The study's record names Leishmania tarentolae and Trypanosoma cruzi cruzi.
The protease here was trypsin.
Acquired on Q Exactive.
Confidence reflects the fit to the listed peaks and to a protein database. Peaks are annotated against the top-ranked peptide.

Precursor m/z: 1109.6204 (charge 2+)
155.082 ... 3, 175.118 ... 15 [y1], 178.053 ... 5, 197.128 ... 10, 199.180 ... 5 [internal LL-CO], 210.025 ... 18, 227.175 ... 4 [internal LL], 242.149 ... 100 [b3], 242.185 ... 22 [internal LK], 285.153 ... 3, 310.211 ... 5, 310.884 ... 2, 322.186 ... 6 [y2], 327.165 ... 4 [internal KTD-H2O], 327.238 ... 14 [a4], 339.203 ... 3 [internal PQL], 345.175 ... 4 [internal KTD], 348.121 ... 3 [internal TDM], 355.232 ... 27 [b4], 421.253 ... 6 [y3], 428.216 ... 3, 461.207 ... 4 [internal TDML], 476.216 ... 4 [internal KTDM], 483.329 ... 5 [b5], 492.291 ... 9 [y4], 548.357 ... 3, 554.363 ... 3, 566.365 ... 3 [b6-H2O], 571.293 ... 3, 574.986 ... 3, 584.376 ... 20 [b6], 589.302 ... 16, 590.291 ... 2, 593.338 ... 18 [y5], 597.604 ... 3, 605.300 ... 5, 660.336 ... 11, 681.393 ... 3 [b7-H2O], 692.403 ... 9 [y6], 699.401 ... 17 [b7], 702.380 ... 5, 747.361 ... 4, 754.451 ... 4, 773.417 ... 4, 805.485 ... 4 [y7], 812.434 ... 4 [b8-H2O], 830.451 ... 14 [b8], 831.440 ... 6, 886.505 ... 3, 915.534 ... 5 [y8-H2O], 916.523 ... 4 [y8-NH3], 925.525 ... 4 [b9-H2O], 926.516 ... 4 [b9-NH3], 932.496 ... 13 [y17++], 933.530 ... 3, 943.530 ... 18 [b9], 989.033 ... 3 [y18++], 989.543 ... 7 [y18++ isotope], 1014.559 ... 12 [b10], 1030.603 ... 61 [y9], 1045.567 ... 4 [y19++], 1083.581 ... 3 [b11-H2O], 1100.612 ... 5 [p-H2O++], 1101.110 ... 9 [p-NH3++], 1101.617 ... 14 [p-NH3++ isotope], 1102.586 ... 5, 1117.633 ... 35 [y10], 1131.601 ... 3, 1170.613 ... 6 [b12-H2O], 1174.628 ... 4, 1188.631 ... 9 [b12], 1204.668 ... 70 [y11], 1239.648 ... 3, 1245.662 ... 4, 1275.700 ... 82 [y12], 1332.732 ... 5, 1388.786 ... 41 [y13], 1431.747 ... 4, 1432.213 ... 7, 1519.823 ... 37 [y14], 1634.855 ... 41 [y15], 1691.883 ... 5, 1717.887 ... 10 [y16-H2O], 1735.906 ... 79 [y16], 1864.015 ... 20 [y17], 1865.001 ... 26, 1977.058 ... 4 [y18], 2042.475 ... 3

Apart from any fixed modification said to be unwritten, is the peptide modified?
No modification to report.

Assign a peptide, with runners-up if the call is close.
GALLKTDMLASSPQLVTAVFR
Assignment confidence: secure, 99%

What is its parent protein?
Manganese/iron superoxide dismutase C-terminal domain-containing protein (ECC02_000050, A0A7J6YJ15, Trypanosoma cruzi), residues 93 to 113; the same sequence is also encoded elsewhere (other genes: 5).

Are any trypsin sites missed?
Number missed: 1, directly after K5.

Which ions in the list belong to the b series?
b3, b4, b5, b6, b7, b8, b9, b10 and b12.

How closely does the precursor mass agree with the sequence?
That is an error of +3.2 ppm, since the calculated m/z is 1109.6168.